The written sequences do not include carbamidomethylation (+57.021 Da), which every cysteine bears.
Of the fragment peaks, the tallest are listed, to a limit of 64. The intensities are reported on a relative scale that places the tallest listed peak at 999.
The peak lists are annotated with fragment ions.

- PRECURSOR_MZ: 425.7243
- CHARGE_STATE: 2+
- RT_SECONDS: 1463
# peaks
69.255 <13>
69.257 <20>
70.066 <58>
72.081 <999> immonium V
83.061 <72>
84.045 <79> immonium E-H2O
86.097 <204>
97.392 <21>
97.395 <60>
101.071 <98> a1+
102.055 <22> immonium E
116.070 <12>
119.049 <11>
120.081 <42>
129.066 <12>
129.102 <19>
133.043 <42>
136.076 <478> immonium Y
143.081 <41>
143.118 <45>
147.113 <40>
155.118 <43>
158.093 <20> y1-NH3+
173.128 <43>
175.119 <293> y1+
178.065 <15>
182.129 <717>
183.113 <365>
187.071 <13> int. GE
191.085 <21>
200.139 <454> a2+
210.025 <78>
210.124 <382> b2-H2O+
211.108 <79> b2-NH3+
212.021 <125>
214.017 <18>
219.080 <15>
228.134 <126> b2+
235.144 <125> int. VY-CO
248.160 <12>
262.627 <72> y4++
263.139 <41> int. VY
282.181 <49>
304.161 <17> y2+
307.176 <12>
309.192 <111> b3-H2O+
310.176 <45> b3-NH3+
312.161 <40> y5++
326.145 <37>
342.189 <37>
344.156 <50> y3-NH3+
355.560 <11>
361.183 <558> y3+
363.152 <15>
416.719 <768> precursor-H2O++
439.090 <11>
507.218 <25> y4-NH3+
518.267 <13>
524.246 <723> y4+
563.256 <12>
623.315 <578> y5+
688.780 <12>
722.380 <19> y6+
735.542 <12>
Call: QVVYGER
Confidence in the match: confident
Molecular formula: C37H59N11O12
Calculated mass: 849.4345 Da
Bonds covered: 6 of 6
Neutral mass: 849.434 Da
Order taken from the database: none

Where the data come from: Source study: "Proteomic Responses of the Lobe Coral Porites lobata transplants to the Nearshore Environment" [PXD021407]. Organism(s): Porites lobata. Recorded for this sample: material: coral fragment; extract: host S9 post-mitochondrial protein fraction, tryptic digest. Digest: trypsin. Tandem mass spectra were obtained on Q Exactive by means of HCD fragmentation.